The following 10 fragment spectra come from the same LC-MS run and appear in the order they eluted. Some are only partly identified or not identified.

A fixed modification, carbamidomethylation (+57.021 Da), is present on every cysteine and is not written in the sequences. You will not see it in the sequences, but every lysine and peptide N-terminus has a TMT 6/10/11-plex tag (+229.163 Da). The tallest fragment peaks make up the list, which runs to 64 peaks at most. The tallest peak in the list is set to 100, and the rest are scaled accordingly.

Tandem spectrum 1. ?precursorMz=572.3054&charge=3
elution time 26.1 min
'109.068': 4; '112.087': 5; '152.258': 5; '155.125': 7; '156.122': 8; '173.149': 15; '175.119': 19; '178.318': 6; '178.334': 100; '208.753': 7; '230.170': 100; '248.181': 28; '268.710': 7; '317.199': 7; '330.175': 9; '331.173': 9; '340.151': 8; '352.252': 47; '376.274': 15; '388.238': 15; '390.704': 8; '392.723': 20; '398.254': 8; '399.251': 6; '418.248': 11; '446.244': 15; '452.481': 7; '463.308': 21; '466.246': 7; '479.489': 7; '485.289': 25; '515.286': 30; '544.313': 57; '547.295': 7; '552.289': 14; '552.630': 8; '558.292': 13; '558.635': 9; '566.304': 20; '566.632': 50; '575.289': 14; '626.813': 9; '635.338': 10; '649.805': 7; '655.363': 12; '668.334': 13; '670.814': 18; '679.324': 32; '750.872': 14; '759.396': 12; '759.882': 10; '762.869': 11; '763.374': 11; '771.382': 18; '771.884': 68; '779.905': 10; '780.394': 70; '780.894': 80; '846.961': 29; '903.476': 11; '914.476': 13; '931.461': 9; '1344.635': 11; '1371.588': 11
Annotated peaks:
- 230.170: intact tag
- 566.632: precursor-17^3
- 463.308: y2
- 392.723: y5^2
- 566.304: precursor-18^3
- 446.244: b2
- 376.274: y1
- 575.289: b3
- 668.334: y4-17
- 418.248: a2
- 903.476: a6
- 635.338: y9^2
- 626.813: b9^2
- 931.461: b6
- 547.295: a3
- 317.199: b1
- 466.246: b6^2
- 112.087: immonium R-17
Sequences that fit:
1. SEERAEVAESK with a sodium ion in place of a proton (+21.982 Da) (unlocalised): 40%

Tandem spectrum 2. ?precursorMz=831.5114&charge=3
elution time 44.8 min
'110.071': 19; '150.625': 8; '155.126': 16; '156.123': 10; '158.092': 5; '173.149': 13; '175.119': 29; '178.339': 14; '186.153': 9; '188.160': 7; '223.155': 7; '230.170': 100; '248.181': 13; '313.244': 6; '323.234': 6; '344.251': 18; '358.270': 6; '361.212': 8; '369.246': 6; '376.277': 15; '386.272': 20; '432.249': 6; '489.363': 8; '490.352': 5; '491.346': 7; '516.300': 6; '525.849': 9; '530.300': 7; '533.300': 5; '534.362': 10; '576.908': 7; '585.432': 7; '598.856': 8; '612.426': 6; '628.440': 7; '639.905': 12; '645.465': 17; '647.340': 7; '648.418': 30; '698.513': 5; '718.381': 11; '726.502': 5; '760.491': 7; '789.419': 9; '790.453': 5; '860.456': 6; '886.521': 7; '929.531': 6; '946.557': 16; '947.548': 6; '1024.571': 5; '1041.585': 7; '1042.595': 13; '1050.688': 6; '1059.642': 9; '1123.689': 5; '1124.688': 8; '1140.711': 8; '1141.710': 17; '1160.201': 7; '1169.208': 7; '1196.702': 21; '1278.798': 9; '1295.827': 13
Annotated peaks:
- 230.170: intact tag
- 648.418: b7^2
- 175.119: y1
- 1196.702: y8
- 386.272: b1
- 110.071: immonium H
- 645.465: y3
- 946.557: y6
- 1295.827: b7
- 639.905: b7-17^2
- 534.362: b5^2
- 1278.798: b7-17
- 1059.642: y7
- 525.849: b5-17^2
- 598.856: y8^2
- 760.491: y4
- 628.440: y3-17
- 323.234: y3^2
- 1050.688: b5-17
- 929.531: y6-17
- 158.092: y1-17
- 726.502: b2-17
Sequences that fit:
1. RKPLNIDHLGEDKLR at M+1: 99%

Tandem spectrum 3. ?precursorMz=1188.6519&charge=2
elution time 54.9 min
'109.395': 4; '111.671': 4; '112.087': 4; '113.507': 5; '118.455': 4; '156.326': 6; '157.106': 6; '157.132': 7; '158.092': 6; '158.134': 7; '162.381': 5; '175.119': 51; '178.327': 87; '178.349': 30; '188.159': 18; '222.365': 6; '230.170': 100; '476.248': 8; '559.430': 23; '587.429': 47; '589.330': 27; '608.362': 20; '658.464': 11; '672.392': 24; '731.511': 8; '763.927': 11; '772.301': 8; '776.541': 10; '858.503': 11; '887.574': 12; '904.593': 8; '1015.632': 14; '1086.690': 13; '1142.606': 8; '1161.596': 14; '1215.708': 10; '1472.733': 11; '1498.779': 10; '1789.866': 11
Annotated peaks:
- 230.170: intact tag
- 175.119: y1
- 587.429: b1
- 589.330: y5
- 672.392: b8^2
- 559.430: a1
- 1015.632: b5
- 887.574: b4
- 763.927: b10-17^2
- 658.464: b2
- 1215.708: b7
- 476.248: y4
- 731.511: a3
- 158.092: y1-17
- 112.087: immonium R-17
Sequences that fit:
1. KATQQAEQLSNELATER at M+1: 95%

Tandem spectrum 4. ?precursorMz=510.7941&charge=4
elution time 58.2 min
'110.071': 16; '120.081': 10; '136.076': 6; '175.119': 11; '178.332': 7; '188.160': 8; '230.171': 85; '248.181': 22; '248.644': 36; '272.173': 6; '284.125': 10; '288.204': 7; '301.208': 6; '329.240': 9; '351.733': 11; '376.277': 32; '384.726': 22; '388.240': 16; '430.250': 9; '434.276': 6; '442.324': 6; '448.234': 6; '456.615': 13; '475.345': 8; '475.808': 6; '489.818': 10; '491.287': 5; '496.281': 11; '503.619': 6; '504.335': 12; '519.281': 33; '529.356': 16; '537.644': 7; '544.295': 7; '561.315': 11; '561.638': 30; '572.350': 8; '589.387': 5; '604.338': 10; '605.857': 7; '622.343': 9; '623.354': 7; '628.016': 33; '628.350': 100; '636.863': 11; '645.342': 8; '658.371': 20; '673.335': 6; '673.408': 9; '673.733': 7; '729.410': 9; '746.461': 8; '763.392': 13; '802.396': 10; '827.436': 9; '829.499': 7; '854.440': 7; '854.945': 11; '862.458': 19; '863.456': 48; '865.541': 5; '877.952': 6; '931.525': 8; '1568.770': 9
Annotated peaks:
- 628.350: b7-17^2
- 230.171: intact tag
- 376.277: y1
- 384.726: y4^2
- 456.615: y7^3
- 504.335: y2
- 636.863: b7^2
- 430.250: b2
- 645.342: a4
- 537.644: y9^3
- 544.295: b3
- 301.208: b1
- 673.335: b4
Sequences that fit:
1. AENELKELEQK and a sodium ion in place of a proton (+21.982 Da), position not fixed by the fragments: 90%

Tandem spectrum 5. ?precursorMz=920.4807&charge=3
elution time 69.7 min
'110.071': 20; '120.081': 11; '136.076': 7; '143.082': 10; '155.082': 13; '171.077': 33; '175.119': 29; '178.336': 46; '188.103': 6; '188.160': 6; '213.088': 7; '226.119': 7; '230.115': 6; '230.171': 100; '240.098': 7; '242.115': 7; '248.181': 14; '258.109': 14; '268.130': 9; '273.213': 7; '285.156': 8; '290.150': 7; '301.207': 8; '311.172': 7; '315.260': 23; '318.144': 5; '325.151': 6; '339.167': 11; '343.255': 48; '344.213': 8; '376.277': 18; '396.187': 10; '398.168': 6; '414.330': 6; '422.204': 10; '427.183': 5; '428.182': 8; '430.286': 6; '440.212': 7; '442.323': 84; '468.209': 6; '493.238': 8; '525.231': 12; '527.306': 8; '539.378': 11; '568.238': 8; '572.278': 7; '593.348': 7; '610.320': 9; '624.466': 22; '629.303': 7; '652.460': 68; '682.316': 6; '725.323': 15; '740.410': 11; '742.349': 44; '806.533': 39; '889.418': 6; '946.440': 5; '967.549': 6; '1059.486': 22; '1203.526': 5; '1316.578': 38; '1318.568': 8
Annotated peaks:
- 230.171: intact tag
- 442.323: b2
- 652.460: b4
- 343.255: b1
- 742.349: y7
- 806.533: b6
- 1316.578: y13
- 171.077: internal P(ox)G
- 175.119: y1
- 315.260: a1
- 1059.486: y10
- 624.466: a4
- 725.323: y7-17
- 258.109: internal GAE
- 155.082: internal PG
- 525.231: internal PP(ox)GAEG
- 539.378: b3
- 339.167: internal PP(ox)GA
- 120.081: immonium F
- 422.204: internal PGPP(ox)G
- 143.082: internal P(ox)G-28
- 396.187: internal P(ox)GPQ
- 268.130: internal GPP(ox)
- 493.238: internal PGPP(ox)GA
- 568.238: internal P(ox)GPQGD
- 629.303: y6
- 572.278: y5
- 242.115: internal P(ox)GA
- 226.119: internal PQ
- 240.098: internal GAE-18
- 325.151: internal GPP(ox)G
- 414.330: a2
- 889.418: y8
- 468.209: internal PP(ox)GAE
- 398.168: internal PQGD
- 946.440: y9
- 318.144: internal P(ox)GF
Sequences that fit:
1. IVPLPGPP(ox)GAEGLP(ox)GSP(ox)GFP(ox)GPQGDR: 70%

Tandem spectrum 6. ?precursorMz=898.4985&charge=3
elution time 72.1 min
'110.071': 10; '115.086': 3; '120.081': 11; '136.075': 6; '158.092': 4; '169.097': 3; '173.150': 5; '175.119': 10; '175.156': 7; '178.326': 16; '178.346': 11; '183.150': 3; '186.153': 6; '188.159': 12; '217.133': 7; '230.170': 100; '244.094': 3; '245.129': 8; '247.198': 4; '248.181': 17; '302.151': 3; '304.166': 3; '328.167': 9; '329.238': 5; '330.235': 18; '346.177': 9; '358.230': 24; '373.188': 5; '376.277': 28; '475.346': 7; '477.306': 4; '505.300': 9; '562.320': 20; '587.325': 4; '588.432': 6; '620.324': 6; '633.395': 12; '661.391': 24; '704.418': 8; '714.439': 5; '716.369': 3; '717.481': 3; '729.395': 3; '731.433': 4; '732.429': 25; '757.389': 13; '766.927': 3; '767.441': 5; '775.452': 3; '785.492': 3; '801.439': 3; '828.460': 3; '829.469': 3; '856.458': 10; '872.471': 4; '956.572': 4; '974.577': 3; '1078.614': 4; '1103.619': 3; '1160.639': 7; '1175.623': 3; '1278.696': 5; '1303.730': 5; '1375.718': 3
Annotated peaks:
- 230.170: intact tag
- 376.277: y1
- 732.429: b5
- 358.230: b1
- 661.391: b4
- 562.320: b3
- 330.235: a1
- 633.395: a4
- 120.081: immonium F
- 328.167: internal PFT-18
- 346.177: internal PFT
- 505.300: b2
- 1160.639: y8
- 475.346: y2
- 588.432: y3
- 477.306: a2
- 956.572: y6-18
- 766.927: b12^2
- 304.166: internal FGV
- 974.577: y6
- 717.481: y4
Sequences that fit:
1. QFGVAPFTIARN(deam)ADQEELVK at M+1: 90%

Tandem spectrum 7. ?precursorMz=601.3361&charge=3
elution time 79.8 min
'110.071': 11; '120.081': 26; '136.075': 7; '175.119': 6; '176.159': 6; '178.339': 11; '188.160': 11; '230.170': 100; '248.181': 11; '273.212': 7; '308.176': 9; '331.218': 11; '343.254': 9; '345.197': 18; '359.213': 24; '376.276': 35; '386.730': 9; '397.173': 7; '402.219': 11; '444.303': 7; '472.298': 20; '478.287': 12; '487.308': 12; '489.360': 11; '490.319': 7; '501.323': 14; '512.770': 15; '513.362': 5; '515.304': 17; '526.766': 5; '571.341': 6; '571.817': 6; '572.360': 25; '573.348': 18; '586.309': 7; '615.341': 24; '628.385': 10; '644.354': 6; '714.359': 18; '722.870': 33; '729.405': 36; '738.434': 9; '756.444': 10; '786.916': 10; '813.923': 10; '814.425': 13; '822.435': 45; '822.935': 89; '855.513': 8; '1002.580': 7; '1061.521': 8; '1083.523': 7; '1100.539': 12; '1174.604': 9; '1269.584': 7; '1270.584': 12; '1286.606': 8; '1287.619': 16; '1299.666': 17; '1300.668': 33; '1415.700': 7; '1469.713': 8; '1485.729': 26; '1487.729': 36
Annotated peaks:
- 230.170: intact tag
- 729.405: y10^2
- 376.276: y1
- 120.081: immonium F
- 345.197: b1
- 515.304: b3
- 487.308: a3
- 402.219: b2
- 628.385: b4
- 1174.604: y7
- 1061.521: y6
- 490.319: y2
- 644.354: y8^2
Sequences that fit:
1. DGIILCEFINK with a sodium ion in place of a proton (+21.982 Da); the site is not settled: 90%

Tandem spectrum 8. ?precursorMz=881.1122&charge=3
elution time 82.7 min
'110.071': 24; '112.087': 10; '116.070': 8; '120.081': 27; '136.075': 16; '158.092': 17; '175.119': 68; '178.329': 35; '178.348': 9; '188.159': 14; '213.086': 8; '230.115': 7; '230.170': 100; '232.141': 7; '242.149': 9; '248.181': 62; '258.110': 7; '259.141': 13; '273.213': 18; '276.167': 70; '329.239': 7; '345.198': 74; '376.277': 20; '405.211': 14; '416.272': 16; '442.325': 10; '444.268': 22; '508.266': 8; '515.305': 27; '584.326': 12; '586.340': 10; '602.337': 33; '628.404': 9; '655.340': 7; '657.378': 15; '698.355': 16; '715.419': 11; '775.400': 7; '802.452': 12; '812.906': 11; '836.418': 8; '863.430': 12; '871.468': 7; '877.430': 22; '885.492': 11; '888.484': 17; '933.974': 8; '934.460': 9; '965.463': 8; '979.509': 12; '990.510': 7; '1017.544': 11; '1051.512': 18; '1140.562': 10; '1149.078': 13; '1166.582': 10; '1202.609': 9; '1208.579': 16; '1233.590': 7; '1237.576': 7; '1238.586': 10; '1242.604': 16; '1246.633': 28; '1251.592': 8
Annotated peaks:
- 230.170: intact tag
- 345.198: b1
- 276.167: y2
- 175.119: y1
- 602.337: b4
- 1246.633: y10
- 515.305: b3
- 444.268: b2
- 158.092: y1-17
- 888.484: y7
- 416.272: a2
- 405.211: y3
- 1149.078: y20^2
- 259.141: y2-17
- 584.326: b4-18
- 802.452: b6
- 812.906: y13^2
- 1017.544: b8
- 715.419: b5
- 1140.562: y20-17^2
- 112.087: immonium R-17
- 242.149: internal QL
- 871.468: b7-18
- 258.110: internal QE
- 775.400: y6
- 230.115: internal TQ
Sequences that fit:
1. DVASLSSQLQDTQELLQEETR plus a sodium ion in place of a proton (+21.982 Da), site not determined: 90%

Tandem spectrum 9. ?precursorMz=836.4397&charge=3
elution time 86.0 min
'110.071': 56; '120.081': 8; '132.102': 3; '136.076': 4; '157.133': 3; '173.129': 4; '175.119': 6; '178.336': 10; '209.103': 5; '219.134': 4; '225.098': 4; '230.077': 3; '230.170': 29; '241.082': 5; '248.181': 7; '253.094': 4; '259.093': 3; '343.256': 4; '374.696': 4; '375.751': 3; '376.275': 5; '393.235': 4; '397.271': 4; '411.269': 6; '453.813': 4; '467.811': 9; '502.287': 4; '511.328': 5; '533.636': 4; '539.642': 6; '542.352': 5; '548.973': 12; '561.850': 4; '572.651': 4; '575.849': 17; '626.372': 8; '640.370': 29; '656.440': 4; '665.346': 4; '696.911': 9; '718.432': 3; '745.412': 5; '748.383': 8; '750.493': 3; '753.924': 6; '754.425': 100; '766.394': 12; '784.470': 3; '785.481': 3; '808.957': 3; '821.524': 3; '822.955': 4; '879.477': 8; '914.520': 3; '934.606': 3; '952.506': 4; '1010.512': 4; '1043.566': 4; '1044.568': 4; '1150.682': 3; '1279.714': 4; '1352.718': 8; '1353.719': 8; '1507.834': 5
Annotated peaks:
- 230.170: intact tag
- 766.394: b6
- 879.477: b7
- 120.081: immonium F
- 748.383: b6-18
- 175.119: y1
- 665.346: b5
- 1010.512: b8
- 136.076: immonium Y
- 502.287: b4
Sequences that fit:
1. GAGSYTIMVLFADQAT(-h2o)PTSPIR: 10%
2. GAGSYTIMVLFADQATPT(-h2o)SPIR: 10%
3. GAGSYTIMVLFADQATPTS(-h2o)PIR: 10%
Too few site-determining ions to place the modification firmly.

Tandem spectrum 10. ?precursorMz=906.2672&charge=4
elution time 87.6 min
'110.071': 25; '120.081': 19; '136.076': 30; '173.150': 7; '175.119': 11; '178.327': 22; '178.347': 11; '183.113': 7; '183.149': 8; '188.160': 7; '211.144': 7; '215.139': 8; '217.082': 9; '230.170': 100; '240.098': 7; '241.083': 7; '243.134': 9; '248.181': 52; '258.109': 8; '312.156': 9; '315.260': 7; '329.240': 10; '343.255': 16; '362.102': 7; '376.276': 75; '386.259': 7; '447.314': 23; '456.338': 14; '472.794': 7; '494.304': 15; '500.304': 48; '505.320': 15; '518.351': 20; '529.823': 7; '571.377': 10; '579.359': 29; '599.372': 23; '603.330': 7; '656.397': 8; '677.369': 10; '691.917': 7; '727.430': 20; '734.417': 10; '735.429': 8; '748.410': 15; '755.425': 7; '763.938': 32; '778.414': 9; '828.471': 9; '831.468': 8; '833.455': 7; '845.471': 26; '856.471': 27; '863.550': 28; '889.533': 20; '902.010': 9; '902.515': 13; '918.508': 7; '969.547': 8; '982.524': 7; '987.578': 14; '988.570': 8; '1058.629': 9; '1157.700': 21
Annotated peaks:
- 230.170: intact tag
- 376.276: y1
- 763.938: b11^2
- 136.076: immonium Y
- 579.359: b6^2
- 845.471: b12^2
- 1157.700: b6
- 505.320: y2
- 494.304: b4^2
- 748.410: y5
- 902.515: b13^2 M+1
- 677.369: y4
- 329.240: b1
- 1058.629: b5
- 902.010: b13^2
- 735.429: b10^2
- 656.397: b8^2
- 755.425: b11-17^2
- 529.823: b5^2
- 603.330: y3-17
- 691.917: b9^2
- 918.508: y7
Sequences that fit:
1. VKWDAVPGASGYLILYAPLTEGLAGDEK at M+1: 90%

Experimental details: Species of origin: Homo sapiens. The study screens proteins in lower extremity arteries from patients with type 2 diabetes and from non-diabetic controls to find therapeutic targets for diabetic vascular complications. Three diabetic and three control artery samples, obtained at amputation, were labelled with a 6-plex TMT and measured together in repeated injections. Lower extremity artery tissue from amputations; proteins digested and TMT6-labelled, pooled, analysed by LC-MS/MS on a TripleTOF 5600 with a 95 min gradient, two repeat injections. Conditions of this sample: material: lower extremity artery. Digested with trypsin. These are HCD spectra acquired on TripleTOF 5600.